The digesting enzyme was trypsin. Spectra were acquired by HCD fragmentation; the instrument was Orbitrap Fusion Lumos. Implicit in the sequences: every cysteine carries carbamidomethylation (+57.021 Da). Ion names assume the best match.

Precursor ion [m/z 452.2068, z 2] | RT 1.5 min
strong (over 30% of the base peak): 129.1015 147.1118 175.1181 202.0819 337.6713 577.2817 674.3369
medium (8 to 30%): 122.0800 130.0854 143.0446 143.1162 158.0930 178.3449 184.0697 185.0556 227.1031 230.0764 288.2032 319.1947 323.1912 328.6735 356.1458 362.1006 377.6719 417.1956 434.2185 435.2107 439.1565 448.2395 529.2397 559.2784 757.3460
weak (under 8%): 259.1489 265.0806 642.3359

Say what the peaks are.
y1 +K = 147.11 | y3 +TA = 319.19 | y4 +E = 448.24 | y5 +E = 577.28 | y6 +P = 674.34 | y6^2+ = 337.67 | b2 +ND = 230.08 | y1-18 = 129.10 | y1-17 = 130.09 | a2 = 202.08 | internal-PE = 227.10 | internal-PEE = 356.15

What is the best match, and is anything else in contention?
NDPEETAK
Posterior probability: 99%

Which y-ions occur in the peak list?
y1, y3, y4, y5 and y6.

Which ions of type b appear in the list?
b2.

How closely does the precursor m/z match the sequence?
Error in ppm: +1.0 (calculated m/z 452.2063).